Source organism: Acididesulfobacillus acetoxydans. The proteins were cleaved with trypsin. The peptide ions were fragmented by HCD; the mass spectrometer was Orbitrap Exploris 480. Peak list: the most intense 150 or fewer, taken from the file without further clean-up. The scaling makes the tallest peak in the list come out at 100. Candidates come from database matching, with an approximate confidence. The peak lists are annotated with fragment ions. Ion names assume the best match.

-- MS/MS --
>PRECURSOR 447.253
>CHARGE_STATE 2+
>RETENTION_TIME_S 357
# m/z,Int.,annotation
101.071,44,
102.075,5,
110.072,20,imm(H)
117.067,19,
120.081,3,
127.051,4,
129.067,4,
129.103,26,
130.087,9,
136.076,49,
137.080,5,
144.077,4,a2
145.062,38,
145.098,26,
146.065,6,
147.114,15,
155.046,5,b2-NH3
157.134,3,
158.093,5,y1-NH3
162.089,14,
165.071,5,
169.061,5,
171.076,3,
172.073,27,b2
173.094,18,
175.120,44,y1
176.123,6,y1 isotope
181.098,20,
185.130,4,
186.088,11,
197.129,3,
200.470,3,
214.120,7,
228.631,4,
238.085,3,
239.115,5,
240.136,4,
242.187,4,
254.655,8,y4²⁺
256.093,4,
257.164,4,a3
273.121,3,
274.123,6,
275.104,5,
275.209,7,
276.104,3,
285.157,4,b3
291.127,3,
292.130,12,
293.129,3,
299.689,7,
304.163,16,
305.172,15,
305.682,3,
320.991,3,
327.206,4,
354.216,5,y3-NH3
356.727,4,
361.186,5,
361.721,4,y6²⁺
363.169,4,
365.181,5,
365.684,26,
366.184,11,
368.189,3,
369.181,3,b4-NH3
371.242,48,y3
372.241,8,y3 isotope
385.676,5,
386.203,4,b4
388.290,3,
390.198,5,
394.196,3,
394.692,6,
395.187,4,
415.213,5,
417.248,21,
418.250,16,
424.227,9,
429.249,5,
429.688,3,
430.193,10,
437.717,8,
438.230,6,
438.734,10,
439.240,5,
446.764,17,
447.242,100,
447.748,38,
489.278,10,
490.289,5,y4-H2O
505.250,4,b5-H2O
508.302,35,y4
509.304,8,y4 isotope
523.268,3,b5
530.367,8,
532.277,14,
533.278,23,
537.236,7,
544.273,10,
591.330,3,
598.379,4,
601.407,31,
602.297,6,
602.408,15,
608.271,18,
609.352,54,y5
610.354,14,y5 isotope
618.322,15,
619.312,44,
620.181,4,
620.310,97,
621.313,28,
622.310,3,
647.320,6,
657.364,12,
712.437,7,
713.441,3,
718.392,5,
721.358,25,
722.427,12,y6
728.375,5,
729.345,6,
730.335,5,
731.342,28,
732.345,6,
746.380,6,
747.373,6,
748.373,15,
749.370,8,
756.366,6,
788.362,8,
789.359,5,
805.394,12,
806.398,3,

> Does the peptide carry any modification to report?
Negative.

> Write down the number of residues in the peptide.
Peptide length = 8 residues.

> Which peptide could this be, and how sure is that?
GNITHPVR - 99%

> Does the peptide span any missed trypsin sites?
Missed sites: 0.